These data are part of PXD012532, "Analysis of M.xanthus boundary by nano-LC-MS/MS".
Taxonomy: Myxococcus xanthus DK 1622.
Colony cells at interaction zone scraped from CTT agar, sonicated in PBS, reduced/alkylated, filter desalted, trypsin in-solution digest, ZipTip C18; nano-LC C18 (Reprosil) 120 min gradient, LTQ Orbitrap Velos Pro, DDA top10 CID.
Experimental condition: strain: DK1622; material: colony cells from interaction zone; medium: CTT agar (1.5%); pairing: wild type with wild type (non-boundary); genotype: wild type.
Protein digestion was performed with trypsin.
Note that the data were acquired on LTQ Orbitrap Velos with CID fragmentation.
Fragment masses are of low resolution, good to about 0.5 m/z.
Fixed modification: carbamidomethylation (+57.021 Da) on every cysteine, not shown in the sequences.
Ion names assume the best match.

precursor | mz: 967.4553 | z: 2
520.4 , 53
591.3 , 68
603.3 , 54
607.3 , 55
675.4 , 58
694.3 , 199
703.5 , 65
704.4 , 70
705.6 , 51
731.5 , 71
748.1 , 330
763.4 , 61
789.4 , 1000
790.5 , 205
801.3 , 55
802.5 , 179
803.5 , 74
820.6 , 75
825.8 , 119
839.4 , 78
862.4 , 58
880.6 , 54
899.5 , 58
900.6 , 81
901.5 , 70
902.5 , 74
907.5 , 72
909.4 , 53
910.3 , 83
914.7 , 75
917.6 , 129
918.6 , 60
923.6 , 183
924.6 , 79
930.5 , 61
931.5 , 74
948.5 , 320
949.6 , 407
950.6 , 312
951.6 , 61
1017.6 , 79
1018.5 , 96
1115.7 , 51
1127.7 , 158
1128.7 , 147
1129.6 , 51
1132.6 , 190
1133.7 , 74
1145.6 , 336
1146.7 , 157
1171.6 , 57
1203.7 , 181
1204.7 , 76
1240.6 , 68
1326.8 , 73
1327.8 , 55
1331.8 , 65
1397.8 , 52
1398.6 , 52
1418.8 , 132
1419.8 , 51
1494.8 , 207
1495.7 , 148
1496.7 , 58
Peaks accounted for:
mz,ion
520.4,y4
591.3,y5
789.4,y7
917.6,y8
1018.5,y9
1132.6,y10
1203.7,y11
1331.8,y12
1418.8,y13
603.3,b6
731.5,b7
802.5,b8
1017.6,b10
1145.6,b11
675.4,y6-NH3
1127.7,b11-H2O
1397.8,b14-NH3
703.5,a7
790.5,y7 iso1
803.5,b8 iso1
918.6,y8 iso1
1133.7,y10 iso1
1146.7,b11 iso1
1204.7,y11 iso1
1398.6,b14-NH3 iso1
1419.8,y13 iso1
Possible identities: {"MLEAASQANTQPTADTER": "99%"}
Formula: C77H128N24O32S; Explained intensity: 47%; Bonds covered: 9 of 17; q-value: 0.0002; Protein: Aldehyde dehydrogenase (MXAN_0626, Q1DEM9); Protein positions: 1-18; Neutral mass: 1932.896 Da